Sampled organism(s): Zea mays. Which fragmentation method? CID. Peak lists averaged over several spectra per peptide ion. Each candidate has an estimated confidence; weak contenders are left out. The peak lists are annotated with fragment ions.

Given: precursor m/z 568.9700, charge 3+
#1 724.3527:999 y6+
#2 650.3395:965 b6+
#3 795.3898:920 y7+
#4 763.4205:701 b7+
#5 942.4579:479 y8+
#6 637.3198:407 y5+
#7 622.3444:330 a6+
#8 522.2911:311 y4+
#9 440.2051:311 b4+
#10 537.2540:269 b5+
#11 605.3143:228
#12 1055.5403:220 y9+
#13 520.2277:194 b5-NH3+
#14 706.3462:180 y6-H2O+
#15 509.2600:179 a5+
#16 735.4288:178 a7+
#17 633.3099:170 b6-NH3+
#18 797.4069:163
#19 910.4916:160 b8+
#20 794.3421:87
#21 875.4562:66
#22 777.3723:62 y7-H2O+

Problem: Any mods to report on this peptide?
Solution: Negative.

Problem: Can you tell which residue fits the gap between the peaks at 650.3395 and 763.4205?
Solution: The two peaks differ by 113.0810; this matches leucine or isoleucine (L/I), residue mass 113.0841.

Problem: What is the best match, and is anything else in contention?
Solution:
* LPDNPIIFASDSFLR - confident, 99%

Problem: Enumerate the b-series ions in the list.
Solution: b4, b5, b6, b7 and b8.

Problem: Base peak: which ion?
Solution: m/z 724.3527 represents y6+, namely the last 6 residues (SDSFLR), charge 1+.

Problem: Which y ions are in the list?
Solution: y4, y5, y6, y7, y8 and y9.